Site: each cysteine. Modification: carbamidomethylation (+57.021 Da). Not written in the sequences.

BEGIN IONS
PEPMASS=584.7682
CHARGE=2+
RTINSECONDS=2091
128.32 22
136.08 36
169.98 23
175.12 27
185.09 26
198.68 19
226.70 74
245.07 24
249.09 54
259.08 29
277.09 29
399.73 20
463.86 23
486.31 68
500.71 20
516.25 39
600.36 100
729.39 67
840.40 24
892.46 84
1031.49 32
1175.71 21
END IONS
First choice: M(ox)EYENPITR
How sure: 99%
Other contenders: none found
Modified residues: oxidation on M1 | Theoretical neutral mass: 1167.5230 Da | Precursor error: -1.0 ppm | Explained intensity: 46% | Protein: DNA excision repair protein ERCC-6-like (ERCC6L, Q2NKX8) | Protein positions: 288-296 | Taxon: Homo sapiens | Neutral mass: 1167.522 Da
Annotation:
175.12 → y1
486.31 → y4
729.39 → y6
892.46 → y7
277.09 → b2
259.08 → b2-H2O
249.09 → a2
136.08 → immonium Y

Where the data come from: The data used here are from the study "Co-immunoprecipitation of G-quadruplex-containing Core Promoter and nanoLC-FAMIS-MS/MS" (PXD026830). The sample was taken from Homo sapiens. Sample details: strain: HEK293T; material: nuclear extract; extract: pull-down with biotinylated G4-containing core promoter DNA; treatment: TMPyP4; dose: 20 µM. Proteins were proteolysed with trypsin. Mass spectrometer: Orbitrap Exploris 480. Fragmentation method: HCD.